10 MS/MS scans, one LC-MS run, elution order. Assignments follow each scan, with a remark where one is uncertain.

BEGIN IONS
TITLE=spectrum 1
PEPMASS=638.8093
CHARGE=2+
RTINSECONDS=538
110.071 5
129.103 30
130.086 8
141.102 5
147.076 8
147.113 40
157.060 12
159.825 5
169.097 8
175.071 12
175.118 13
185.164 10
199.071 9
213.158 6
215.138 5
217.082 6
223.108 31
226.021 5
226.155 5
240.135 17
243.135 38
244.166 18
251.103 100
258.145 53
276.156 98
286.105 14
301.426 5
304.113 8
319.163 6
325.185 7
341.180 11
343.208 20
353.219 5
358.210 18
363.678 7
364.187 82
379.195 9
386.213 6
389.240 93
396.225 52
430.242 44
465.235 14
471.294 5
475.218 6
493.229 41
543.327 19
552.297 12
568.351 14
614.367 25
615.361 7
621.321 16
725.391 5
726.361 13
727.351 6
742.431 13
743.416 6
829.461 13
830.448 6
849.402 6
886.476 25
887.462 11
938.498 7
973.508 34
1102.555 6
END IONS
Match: SSESGSQAISPAR
Reliability: high
Competing matches: none found
PTMs: none; Calculated mass: 1275.6055 Da; Mass error: -1.1 ppm; Explained intensity: 22%; Backbone bonds with an ion: 10 of 12; Source protein: pancreatic elastase II (ela2, F1Q5I4); Location: 91-103; Observed mass: 1275.604 Da; Cleavage: one end was not made by the enzyme
Peak labels: 430.24 y4 | 973.51 y10 | 614.37 y6 | 886.48 y9 | 343.21 y3 | 543.33 y5 | 286.11 b3-H2O | 829.46 y8 | 742.43 y7 | 175.12 y1 | 157.06 b2-H2O | 175.07 b2 | 147.08 a2 | 304.11 b3 | 1102.56 y11 | 725.39 y7-NH3

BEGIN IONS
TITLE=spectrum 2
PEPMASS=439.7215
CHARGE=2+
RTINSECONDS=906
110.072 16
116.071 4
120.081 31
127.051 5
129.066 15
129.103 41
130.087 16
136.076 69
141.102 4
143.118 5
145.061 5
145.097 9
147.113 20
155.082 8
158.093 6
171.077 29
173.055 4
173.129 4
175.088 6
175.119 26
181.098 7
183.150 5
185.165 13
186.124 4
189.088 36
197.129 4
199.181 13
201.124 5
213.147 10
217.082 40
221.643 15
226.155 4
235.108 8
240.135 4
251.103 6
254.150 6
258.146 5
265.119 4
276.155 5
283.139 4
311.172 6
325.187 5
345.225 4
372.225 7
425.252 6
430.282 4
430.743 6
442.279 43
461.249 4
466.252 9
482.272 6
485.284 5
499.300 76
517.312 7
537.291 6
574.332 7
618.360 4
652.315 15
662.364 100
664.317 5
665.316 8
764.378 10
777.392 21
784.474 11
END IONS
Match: TDYGPGLR
Reliability: high
Competing matches: none found
PTMs: none; Calculated mass: 877.4294 Da; Mass error: -1.1 ppm; Explained intensity: 52%; Backbone bonds with an ion: 6 of 7; Source protein: F-box only protein 2 (fbxo2, B0BLX4); Location: 139-146; Observed mass: 877.428 Da; Cleavage: one end was not made by the enzyme
Peak labels: 662.36 y6 | 499.30 y5 | 136.08 imm(Y) | 442.28 y4 | 217.08 b2 | 189.09 a2 | 175.12 y1 | 777.39 y7 | 221.64 y4 2+ | 155.08 int GP | 482.27 y5-NH3 | 425.25 y4-NH3 | 158.09 y1-NH3 | 325.19 int GPGL | 345.23 y3

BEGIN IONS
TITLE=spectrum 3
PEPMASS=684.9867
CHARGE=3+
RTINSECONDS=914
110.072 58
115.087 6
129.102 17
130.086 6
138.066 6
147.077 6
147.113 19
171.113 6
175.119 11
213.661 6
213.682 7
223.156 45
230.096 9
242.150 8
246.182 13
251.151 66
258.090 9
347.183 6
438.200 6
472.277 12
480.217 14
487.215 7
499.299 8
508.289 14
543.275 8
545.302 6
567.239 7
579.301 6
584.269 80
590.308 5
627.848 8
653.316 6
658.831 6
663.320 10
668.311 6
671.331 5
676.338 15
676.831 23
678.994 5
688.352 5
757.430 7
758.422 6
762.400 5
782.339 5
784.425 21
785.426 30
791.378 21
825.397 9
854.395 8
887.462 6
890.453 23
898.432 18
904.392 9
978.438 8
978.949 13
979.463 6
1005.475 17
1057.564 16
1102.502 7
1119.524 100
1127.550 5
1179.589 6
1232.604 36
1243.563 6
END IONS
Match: PC[+57.0215]SQTYHGPSIHSEPEVK
Reliability: high
Competing matches: none found
PTMs: carbamidomethylation on C2; Calculated mass: 2051.9371 Da; Mass error: +0.6 ppm; Explained intensity: 24%; Backbone bonds with an ion: 9 of 17; Source protein: Carboxypeptidase A1 (cpa1, Q4VBJ2); Location: 269-286; Observed mass: 2051.938 Da; Cleavage: one end was not made by the enzyme
Peak labels: 110.07 imm(H) | 147.11 y1 | 898.43 y16 2+ | 129.10 y1-H2O | 246.18 y2 | 472.28 y4 | 825.40 y7 | 230.10 a2 | 258.09 b2 | 904.39 b16 2+ | 978.44 y17 2+ | 658.83 y12 2+ | 1179.59 y11 | 130.09 y1-NH3 | 671.33 y6-NH3 | 590.31 y11 2+ | 782.34 b14-H2O 2+ | 678.99 prec-H2O 3+ | 688.35 y6

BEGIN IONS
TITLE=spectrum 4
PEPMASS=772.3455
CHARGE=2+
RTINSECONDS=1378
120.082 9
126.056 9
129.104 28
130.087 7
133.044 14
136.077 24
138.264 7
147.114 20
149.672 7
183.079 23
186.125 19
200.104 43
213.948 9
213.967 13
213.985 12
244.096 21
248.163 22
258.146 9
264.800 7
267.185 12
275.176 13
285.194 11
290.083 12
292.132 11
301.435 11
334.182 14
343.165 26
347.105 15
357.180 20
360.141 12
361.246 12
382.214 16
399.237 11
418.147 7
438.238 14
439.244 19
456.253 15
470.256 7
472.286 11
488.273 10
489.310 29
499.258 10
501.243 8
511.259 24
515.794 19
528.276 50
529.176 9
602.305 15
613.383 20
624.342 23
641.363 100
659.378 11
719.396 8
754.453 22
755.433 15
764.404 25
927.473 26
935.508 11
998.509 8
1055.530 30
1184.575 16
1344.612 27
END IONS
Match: AQC[+57.0215]EGAYGW[+31.9898]QITK
Reliability: fairly high
Competing matches: none found
PTMs: carbamidomethylation on C3 and dioxidation on W9; Calculated mass: 1542.6773 Da; Mass error: -0.5 ppm; Explained intensity: 43%; Backbone bonds with an ion: 10 of 12; Observed mass: 1542.676 Da
Peak labels: 528.28 y9 2+ | 200.10 b2 | 1055.53 y9 | 489.31 y4 | 129.10 y1-H2O | 1344.61 y11 | 927.47 y7 | 764.40 y6 | 136.08 imm(Y) | 183.08 b2-NH3 | 248.16 y2 | 147.11 y1 | 1184.58 y10 | 347.11 int C[+57.0215]EG | 133.04 imm(C(cam)) | 361.25 y3 | 360.14 b3 | 292.13 int GAY | 472.29 y4-NH3 | 529.18 b5-NH3 | 998.51 y8 | 130.09 y1-NH3 | 418.15 int QC[+57.0215]E

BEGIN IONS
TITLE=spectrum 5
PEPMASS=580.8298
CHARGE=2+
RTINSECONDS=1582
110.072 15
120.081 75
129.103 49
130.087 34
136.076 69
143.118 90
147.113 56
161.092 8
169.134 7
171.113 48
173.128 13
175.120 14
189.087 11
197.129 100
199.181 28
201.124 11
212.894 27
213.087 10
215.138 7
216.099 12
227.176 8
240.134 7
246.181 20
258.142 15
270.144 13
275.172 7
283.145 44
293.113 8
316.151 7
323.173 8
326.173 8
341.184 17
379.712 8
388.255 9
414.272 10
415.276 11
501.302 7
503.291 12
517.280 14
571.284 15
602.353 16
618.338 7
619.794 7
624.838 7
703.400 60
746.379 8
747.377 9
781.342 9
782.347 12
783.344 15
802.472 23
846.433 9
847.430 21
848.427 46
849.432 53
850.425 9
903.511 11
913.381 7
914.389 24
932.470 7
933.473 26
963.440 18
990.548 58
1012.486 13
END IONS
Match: AVSTVTVDLQK
Reliability: high
Competing matches: none found
PTMs: none; Calculated mass: 1159.6449 Da; Mass error: +0.2 ppm; Explained intensity: 35%; Backbone bonds with an ion: 8 of 10; Source protein: Dipeptidyl peptidase 1 (ctsc, Q6P2V1); Location: 54-64; Observed mass: 1159.645 Da; Cleavage: one end was not made by the enzyme
Peak labels: 143.12 a2 | 703.40 y6 | 990.55 y9 | 147.11 y1 | 129.10 y1-H2O | 171.11 b2 | 130.09 y1-NH3 | 802.47 y7 | 341.18 b4-H2O | 602.35 y5 | 903.51 y8 | 388.26 y3 | 240.13 b3-H2O | 275.17 y2 | 316.15 int TVD

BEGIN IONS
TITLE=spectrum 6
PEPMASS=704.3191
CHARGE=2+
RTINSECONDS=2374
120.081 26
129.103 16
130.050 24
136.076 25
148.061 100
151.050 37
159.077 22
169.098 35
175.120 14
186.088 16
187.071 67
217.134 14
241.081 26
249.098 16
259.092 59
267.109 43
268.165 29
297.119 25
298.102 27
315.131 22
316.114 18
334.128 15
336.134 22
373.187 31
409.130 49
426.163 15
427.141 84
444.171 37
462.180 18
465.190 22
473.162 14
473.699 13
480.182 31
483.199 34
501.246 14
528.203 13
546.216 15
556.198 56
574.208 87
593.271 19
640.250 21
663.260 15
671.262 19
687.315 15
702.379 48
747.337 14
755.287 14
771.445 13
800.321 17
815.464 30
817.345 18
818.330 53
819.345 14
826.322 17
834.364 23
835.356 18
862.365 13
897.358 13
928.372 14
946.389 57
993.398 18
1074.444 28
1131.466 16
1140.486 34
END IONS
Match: PAVFMDC[+57.0215]GFHAR
Reliability: fairly high
Competing matches: none found
PTMs: carbamidomethylation on C7; Calculated mass: 1406.6224 Da; Mass error: +0.9 ppm; Explained intensity: 10%; Backbone bonds with an ion: 6 of 11; Source protein: Carboxypeptidase B (cpb1, F1QJN9); Location: 166-177; Observed mass: 1406.624 Da
Peak labels: 169.10 b2 | 1140.49 y9 | 268.17 b3 | 120.08 imm(F) | 993.40 y8 | 175.12 y1 | 747.34 y6 | 862.37 y7

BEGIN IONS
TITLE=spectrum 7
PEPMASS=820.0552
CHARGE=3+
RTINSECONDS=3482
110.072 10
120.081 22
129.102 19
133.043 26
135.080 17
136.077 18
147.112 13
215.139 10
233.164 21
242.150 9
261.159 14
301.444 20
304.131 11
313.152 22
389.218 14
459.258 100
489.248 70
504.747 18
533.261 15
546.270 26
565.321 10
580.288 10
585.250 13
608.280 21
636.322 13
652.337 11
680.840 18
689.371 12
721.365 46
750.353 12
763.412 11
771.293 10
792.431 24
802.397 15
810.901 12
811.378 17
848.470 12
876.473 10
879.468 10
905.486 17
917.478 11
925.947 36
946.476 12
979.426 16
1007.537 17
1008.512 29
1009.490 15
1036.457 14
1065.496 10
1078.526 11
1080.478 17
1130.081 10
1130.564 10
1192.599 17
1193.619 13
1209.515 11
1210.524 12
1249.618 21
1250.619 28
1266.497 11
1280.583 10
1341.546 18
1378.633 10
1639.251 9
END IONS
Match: unidentified
Observed mass: 2457.144 Da

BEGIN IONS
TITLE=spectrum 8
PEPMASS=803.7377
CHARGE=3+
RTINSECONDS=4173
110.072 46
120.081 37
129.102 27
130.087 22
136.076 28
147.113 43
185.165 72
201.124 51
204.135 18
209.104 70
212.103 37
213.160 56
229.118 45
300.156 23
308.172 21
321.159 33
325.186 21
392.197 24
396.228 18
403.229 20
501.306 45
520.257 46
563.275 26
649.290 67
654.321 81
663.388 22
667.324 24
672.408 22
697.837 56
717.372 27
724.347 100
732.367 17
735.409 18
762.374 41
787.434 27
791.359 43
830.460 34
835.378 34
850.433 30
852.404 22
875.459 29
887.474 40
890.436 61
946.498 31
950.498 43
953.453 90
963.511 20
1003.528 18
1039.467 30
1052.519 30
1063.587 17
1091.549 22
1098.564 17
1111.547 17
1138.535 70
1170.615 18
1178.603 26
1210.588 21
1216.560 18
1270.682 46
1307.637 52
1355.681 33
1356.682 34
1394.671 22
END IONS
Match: HGIQC[+57.0215]SLDQVPNIALLGSGGSER at M+1
Reliability: fairly high
Competing matches: none found
PTMs: carbamidomethylation on C5; Calculated mass: 2407.1914 Da; Explained intensity: 17%; Backbone bonds with an ion: 7 of 22; Source protein: Cytosolic phospholipase A2 gamma (pla2g4c, A0A8M9PGT1); Location: 83-105; Observed mass: 2408.191 Da (M+1 peak)
Peak labels: 1138.54 b10 | 649.29 y7 | 1270.68 y13 | 110.07 imm(H) | 762.37 y8 | 946.50 y10 | 1039.47 b9 | 875.46 y9 | 308.17 b3 | 1098.56 y21-H2O 2+

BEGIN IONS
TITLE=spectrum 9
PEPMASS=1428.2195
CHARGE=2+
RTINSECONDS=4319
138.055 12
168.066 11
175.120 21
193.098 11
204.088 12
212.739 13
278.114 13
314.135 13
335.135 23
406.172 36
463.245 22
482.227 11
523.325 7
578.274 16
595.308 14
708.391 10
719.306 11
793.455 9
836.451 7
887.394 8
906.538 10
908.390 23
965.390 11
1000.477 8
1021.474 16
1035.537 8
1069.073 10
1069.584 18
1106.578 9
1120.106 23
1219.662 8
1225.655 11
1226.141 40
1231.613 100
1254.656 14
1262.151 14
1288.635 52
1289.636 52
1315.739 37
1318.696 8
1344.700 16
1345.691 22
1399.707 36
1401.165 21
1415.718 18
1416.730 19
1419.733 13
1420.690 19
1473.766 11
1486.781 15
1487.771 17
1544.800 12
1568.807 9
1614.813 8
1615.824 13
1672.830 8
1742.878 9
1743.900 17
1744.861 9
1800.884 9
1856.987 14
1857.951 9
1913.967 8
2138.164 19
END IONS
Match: [+57.0215]-YNAPDTPALLQQAALPLLTNDDC[+57.0215]KR
Reliability: medium
Competing matches: none found
Observed mass: 2854.424 Da
Peak labels: 1231.61 y10 | 406.17 b3 | 335.14 b2 | 908.39 y7 | 463.25 y3 | 175.12 y1 | 1416.73 y12 13C | 1415.72 y12 | 1069.58 y19 2+ 13C | 578.27 y4 | 1344.70 y11 | 1021.47 y8 | 1486.78 y13 | 595.31 int PDTPAL | 314.14 int PDT | 1615.82 y14 13C | 482.23 int PDTPA | 719.31 b6 | 1225.66 y22 2+ | 193.10 a1 | 1069.07 y19 2+ | 1742.88 y15 | 887.39 b8 | 1614.81 y14 | 1000.48 b9 | 523.33 int PALLQ

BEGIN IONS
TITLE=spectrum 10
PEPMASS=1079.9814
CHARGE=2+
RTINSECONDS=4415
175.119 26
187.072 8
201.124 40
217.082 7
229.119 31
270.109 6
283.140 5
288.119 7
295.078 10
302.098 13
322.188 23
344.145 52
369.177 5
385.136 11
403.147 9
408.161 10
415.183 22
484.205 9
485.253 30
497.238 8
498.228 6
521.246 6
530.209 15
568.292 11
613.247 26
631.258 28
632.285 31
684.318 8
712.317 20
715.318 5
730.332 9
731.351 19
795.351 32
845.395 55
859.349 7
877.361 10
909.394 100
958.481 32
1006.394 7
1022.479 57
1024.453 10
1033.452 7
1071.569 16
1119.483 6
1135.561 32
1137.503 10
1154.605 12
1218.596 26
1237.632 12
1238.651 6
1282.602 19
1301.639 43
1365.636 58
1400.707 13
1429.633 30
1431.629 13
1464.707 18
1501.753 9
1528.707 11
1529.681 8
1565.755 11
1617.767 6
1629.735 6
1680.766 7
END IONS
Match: DLDADTVMM[+31.9898]LINYM[+15.9949]YFR
Reliability: low
Competing matches: DLDADTVM[+31.9898]MLINYM[+15.9949]YFR (very low)
Observed mass: 2157.948 Da
Peak labels, assuming the first: 909.39 y6 | 1365.64 y10-CH4SO | 1022.48 y7 | 845.40 y6-CH4SO | 344.15 b3 | 201.12 a2 | 1135.56 y8 | 795.35 y5 | 958.48 y7-CH4SO | 632.29 y4 | 229.12 b2 | 1429.63 y10 | 485.25 y3 | 631.26 b6 | 175.12 y1 | 613.25 b6-H2O | 322.19 y2 | 415.18 b4 | 712.32 b7-H2O | 731.35 y5-CH4SO | 1464.71 y11-CH4SO | 1071.57 y8-CH4SO | 530.21 b5 | 302.10 int DAD | 568.29 y4-CH4SO | 1528.71 y11 | 1565.76 y12-CH4SO | 408.16 int MM[+31.9898]L | 295.08 int MM[+31.9898] | 730.33 b7 | 403.15 int DADT | 187.07 int DA | 288.12 int ADT | 217.08 int DT | 1006.39 b9-H2O | 270.11 int ADT-H2O | 521.25 int MM[+31.9898]LI | 715.32 y10 2+

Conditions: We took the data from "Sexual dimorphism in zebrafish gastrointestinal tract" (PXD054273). Derived from Danio rerio. Conditions of this sample: material: gastrointestinal tract. The protease here was trypsin. Fragmentation: HCD; instrument: Q Exactive HF.